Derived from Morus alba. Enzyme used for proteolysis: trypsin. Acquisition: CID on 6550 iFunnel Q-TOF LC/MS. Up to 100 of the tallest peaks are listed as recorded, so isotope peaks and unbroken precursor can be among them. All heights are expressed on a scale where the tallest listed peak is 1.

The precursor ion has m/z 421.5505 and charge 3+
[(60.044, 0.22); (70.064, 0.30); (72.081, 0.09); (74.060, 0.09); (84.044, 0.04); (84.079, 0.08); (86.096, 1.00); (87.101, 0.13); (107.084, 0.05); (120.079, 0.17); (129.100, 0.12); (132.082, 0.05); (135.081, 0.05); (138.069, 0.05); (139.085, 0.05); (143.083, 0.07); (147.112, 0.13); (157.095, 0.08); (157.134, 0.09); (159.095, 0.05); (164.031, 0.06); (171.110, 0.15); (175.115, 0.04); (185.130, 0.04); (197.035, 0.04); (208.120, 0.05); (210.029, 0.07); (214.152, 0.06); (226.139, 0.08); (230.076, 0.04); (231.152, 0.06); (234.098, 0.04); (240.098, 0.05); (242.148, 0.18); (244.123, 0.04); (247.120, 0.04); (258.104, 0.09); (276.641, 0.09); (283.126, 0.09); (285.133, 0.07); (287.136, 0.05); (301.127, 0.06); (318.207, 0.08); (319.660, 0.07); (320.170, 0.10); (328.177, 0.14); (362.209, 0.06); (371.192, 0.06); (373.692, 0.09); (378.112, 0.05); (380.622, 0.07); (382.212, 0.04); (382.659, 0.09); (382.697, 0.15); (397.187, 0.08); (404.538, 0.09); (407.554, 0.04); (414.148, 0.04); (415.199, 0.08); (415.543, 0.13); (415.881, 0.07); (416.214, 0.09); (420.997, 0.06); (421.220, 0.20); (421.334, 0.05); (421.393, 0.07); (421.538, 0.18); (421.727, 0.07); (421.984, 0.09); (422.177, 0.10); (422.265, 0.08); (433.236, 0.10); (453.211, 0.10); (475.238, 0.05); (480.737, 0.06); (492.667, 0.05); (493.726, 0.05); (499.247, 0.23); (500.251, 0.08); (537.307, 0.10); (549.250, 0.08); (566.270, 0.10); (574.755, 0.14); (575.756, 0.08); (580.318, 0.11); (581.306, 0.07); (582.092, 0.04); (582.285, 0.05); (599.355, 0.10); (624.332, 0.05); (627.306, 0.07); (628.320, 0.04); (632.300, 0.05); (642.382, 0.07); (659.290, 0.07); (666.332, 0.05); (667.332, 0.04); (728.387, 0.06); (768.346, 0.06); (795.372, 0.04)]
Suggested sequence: LQEQPSFDK[Carbamyl]K
Probability: 0.90
Also possible: none found
Molecular formula: C55H87N15O19
Calculated monoisotopic mass: 1261.6303 Da
Matched intensity: 42%
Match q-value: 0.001
Source protein: Translationally-controlled tumor protein homolog (L484_023512, W9RVE9)
Location: 76-85
Observed mass: 1261.630 Da
Order taken from the database: L1-Q2, P5-S6
Fragment ions: [(60.044, "imm. S"), (70.064, "imm. P"), (74.060, "y1^2"), (84.044, "imm. E-H2O"), (84.079, "imm. K-NH3"), (86.096, "imm. L/I"), (87.101, "imm. L/I iso1"), (120.079, "imm. F"), (129.100, "y1-H2O"), (147.112, "y1"), (208.120, "y3-H2O^2"), (214.152, "a2"), (242.148, "b2"), (318.207, "y2"), (371.192, "b3"), (373.692, "y6-H2O^2"), (382.697, "y6^2"), (415.543, "precursor-H2O^3"), (415.881, "precursor-H2O^3 iso1"), (416.214, "y3-NH3"), (433.236, "y3"), (499.247, "b4"), (500.251, "b4 iso1"), (566.270, "y9-H2O^2"), (580.318, "y4")]